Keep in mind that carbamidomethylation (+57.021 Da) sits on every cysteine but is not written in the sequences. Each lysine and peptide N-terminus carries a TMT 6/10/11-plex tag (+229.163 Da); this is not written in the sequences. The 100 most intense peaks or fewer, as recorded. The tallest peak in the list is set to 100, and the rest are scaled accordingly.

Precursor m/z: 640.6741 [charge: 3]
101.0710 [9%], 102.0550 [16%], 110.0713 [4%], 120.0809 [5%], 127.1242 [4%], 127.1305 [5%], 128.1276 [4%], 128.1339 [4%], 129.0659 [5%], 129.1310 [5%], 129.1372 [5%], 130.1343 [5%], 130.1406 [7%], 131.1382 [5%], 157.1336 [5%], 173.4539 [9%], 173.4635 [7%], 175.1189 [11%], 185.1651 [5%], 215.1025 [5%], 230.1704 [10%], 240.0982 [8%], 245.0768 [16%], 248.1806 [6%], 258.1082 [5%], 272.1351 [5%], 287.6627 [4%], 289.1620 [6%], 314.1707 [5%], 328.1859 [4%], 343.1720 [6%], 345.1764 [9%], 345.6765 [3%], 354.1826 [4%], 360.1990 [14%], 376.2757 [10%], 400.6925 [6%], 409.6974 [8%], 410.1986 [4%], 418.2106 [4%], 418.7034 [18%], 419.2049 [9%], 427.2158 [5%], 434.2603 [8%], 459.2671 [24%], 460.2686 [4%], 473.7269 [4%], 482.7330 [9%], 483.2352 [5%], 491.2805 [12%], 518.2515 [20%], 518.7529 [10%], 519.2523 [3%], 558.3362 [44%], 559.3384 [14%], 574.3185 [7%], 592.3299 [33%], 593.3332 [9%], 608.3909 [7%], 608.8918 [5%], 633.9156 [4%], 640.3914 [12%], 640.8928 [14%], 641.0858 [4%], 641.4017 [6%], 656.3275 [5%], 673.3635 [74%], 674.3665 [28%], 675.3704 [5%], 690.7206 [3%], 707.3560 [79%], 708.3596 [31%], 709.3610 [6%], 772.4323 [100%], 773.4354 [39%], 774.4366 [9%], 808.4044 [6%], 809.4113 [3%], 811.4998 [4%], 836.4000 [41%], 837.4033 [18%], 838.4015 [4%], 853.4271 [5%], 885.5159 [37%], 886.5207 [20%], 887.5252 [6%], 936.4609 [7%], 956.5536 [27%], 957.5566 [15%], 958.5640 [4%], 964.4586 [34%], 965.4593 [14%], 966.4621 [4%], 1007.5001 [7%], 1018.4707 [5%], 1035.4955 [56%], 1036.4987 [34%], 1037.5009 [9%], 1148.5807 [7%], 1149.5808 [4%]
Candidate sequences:
* GFGTDEQAIVDVVANR, confident, 99%
Formula: C80[13C]4H135N22[15N]O28
Mass error: +2.8 ppm
Intensity explained: 81%
Cleavages seen: 14 of 15
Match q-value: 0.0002
Protein match: Annexin A7 (ANXA7, P20073)
Position in protein: 200-215
Taxon: Homo sapiens
Precursor neutral mass: 1919.000 Da
Stretches of unproven order: G1-F2
Annotation:
| m/z | ion |
|---|---|
| 101.07 | immonium Q |
| 102.06 | immonium E |
| 120.08 | immonium F |
| 127.12 | reporter ion |
| 127.13 | reporter ion |
| 128.13 | reporter ion |
| 128.13 | reporter ion |
| 129.13 | reporter ion |
| 129.14 | reporter ion |
| 130.13 | reporter ion |
| 130.14 | reporter ion |
| 131.14 | reporter ion |
| 175.12 | y1 |
| 215.10 | internal-VD |
| 230.17 | cleaved tag |
| 240.10 | internal-EQ-H2O |
| 245.08 | internal-DE |
| 258.11 | internal-EQ |
| 272.14 | y2-NH3 |
| 289.16 | y2 |
| 314.17 | internal-VDV |
| 328.19 | internal-IVD |
| 343.17 | y3-NH3 |
| 360.20 | y3 |
| 434.26 | b2 |
| 459.27 | y4 |
| 460.27 | y4 isotope |
| 491.28 | b3 |
| 558.34 | y5 |
| 559.34 | y5 isotope |
| 574.32 | b4-H2O |
| 592.33 | b4 |
| 593.33 | b4 isotope |
| 673.36 | y6 |
| 674.37 | y6 isotope |
| 675.37 | y6 2nd isotope |
| 707.36 | b5 |
| 708.36 | b5 isotope |
| 709.36 | b5 2nd isotope |
| 772.43 | y7 |
| 773.44 | y7 isotope |
| 774.44 | y7 2nd isotope |
| 808.40 | y15-H2O^2+ |
| 836.40 | b6 |
| 837.40 | b6 isotope |
| 838.40 | b6 2nd isotope |
| 885.52 | y8 |
| 886.52 | y8 isotope |
| 887.53 | y8 2nd isotope |
| 936.46 | a7 |
| 956.55 | y9 |
| 957.56 | y9 isotope |
| 958.56 | y9 2nd isotope |
| 964.46 | b7 |
| 965.46 | b7 isotope |
| 966.46 | b7 2nd isotope |
| 1007.50 | a8 |
| 1018.47 | b8-NH3 |
| 1035.50 | b8 |
| 1036.50 | b8 isotope |
| 1037.50 | b8 2nd isotope |
| 1148.58 | b9 |
| 1149.58 | b9 isotope |

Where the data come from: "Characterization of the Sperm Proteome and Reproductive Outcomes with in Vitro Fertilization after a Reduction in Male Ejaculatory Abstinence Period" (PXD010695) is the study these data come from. Taxonomy: Homo sapiens. Recorded for this sample: material: sperm from semen; clinical group: normal. Proteolysis was carried out with trypsin. The instrument was Orbitrap Fusion, and the fragmentation method was HCD.